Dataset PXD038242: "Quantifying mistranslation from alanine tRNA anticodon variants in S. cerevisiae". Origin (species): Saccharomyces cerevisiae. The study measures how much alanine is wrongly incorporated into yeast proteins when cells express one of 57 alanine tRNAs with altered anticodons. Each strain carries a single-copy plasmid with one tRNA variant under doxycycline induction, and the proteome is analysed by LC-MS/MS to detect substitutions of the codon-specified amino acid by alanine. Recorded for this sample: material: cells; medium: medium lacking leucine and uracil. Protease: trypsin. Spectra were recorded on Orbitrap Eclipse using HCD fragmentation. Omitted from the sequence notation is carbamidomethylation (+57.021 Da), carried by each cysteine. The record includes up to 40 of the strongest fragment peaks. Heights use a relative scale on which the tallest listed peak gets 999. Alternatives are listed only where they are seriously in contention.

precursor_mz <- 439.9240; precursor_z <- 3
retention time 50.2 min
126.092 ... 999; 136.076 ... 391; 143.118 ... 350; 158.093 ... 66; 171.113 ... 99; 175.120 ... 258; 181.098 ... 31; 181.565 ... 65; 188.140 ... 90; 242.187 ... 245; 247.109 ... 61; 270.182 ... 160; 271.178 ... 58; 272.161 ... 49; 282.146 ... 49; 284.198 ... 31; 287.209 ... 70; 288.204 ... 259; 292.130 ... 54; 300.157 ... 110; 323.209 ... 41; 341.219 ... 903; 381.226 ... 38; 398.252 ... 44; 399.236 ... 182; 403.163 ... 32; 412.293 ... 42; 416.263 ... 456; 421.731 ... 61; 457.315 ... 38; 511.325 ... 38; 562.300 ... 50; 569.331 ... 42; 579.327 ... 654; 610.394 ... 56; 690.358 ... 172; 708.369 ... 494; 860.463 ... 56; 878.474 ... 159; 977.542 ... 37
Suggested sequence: GLK[Acetyl]VK[Acetyl]EYQLR (prob. 0.90)
Modifications: acetylation on K3 and acetylation on K5; Elemental formula: C60H100N16O17; Mass error: +3.7 ppm; Explained intensity: 92%; Bond coverage: 8 of 9; Observed mass: 1316.750 Da; Stretches of unproven order: G1-L2
Identified fragments:
ion	m/z
imm. K(ac)-NH3	126.092
imm. Y	136.076
a2	143.118
y1-NH3	158.093
b2	171.113
y1	175.120
K[Acetyl]V-CO internal	242.187
K[Acetyl]V internal	270.182
y2-NH3	271.178
K[Acetyl]E-CO internal	272.161
K[Acetyl]E-H2O internal	282.146
LK[Acetyl] internal	284.198
y2	288.204
YQ internal	292.130
K[Acetyl]E internal	300.157
b3-H2O	323.209
b3	341.219
y3-H2O	398.252
y3-NH3	399.236
y3	416.263
y4-NH3	562.300
K[Acetyl]VK[Acetyl]E internal	569.331
y4	579.327
b5	610.394
y5-H2O	690.358
y5	708.369
y6-H2O	860.463
y6	878.474
y7	977.542